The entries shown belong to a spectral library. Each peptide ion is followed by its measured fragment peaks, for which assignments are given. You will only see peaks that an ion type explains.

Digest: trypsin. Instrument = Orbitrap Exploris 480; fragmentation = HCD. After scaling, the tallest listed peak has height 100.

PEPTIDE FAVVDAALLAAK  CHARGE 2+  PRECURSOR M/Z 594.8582
120.081	88	immonium F
129.103	20	y1-H2O
143.119	8	int AV-CO
171.113	10	int AV
171.151	19	int VV-CO
191.119	51	a2
199.146	9	int VV
219.114	100	b2
289.189	17	y3
318.183	30	b3
371.196	10	int DAAL
515.360	12	y5
586.398	9	y6
657.434	23	y7
772.461	79	y8
871.530	71	y9
970.599	38	y10
How sure: confident